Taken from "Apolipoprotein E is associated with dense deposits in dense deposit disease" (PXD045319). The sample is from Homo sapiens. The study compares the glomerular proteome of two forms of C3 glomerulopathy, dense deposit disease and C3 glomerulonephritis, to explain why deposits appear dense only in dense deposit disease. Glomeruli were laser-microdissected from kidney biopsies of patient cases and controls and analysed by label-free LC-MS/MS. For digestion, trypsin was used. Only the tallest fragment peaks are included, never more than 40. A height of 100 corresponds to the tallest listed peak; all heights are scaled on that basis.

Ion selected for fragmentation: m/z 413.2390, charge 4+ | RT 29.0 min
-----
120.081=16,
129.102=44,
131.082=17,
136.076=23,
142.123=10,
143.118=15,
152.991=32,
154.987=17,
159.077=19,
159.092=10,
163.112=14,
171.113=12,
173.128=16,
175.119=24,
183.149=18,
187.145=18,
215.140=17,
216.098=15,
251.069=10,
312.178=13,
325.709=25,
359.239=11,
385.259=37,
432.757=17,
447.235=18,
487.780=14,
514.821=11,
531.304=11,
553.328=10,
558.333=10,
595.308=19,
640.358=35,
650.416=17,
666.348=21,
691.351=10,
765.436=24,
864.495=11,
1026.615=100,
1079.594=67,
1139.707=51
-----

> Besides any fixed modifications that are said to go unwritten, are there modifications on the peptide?
Yes: deamidation on N10.

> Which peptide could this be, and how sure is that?
LTGVSISQVN(+0.98)HKPLR, very strong

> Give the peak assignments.
175.119 (y1) | 385.259 (y3) | 650.416 (y5) | 325.709 (y5^2) | 765.436 (y6) | 864.495 (y7) | 432.757 (y7^2) | 1079.594 (y9) | 640.358 (y11^2) | 215.140 (b2) | 531.304 (y9-H2O^2) | 553.328 (b6-H2O) | 187.145 (a2)

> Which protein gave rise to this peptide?
Flotillin-1 (FLOT1, O75955), residues 411 to 425.

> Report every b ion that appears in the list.
b2.